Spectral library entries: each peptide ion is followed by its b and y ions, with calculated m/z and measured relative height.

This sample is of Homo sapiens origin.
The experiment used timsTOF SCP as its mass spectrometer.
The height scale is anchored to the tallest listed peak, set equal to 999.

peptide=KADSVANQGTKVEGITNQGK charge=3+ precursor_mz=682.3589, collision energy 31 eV
{315.166, 563} b3
{501.267, 837} b5
{547.283, 746} y5
{572.304, 619} b6
{587.825, 563} y11++
{600.323, 661} b12++
{616.336, 647} y12++
{660.367, 598} y6
{664.844, 999} b13++
{693.355, 781} b14++
{717.389, 718} y7
{737.386, 633} y14++
{772.905, 682} y15++
{814.405, 570} b8
{822.439, 535} y16++
{846.432, 598} y8
{857.442, 633} b17++
{865.955, 492} y17++
{871.427, 654} b9
{921.471, 63} b18++
{923.469, 584} y18++
{945.500, 380} y9
{958.987, 661} y19++
{972.474, 387} b10

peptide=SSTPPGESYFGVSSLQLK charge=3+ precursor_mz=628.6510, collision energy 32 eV
{387.740, 420} y7++
{388.255, 595} y3
{416.250, 382} y8++
{489.785, 464} y9++
{501.340, 650} y4
{527.246, 360} b6
{588.372, 399} y5
{656.289, 453} b7
{675.404, 999} y6
{743.321, 530} b8
{756.391, 508} y14++
{774.472, 229} y7
{804.917, 393} y15++
{831.493, 682} y8
{855.441, 688} y16++
{906.384, 268} b9
{978.562, 333} y9

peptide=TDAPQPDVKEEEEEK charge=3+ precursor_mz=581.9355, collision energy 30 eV
{217.082, 244} b2
{276.155, 289} y2
{288.119, 747} b3
{460.714, 603} y7++
{510.248, 541} y8++
{513.230, 388} b5
{534.241, 293} y4
{616.288, 371} y10++
{663.283, 425} y5
{680.317, 37} y11++
{725.310, 260} b7
{728.844, 999} y12++
{764.362, 388} y13++
{792.326, 322} y6
{821.876, 421} y14++
{920.421, 409} y7
{1019.489, 227} y8
{1231.569, 235} y10

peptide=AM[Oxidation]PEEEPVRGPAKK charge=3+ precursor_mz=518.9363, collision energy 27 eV
{426.774, 255} y8++
{443.298, 51} y4
{491.296, 253} y9++
{500.319, 144} y5
{620.338, 202} y11++
{668.865, 999} y12++
{852.541, 112} y8
{1110.627, 144} y10

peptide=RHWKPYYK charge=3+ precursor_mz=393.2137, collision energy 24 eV
{294.167, 999} b2
{310.176, 208} y2
{442.737, 463} y6++
{473.239, 684} y3
{480.247, 449} b3
{511.266, 429} y7++
{570.292, 617} y4
{698.387, 375} y5

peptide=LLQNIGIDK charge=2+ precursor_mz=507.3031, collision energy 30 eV
{262.140, 511} y2
{355.234, 435} b3
{375.224, 557} y3
{432.245, 572} y4
{545.329, 747} y5
{659.372, 999} y6
{787.431, 839} y7
{900.515, 488} y8

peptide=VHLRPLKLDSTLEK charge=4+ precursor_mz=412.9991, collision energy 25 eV
{276.155, 482} y2
{350.219, 373} b3
{389.239, 539} y3
{479.321, 999} b8++
{490.287, 436} y4
{506.320, 373} b4
{572.335, 551} y10++
{577.319, 276} y5
{692.346, 212} y6
{706.927, 57} y12++
{716.457, 201} b6
{805.430, 379} y7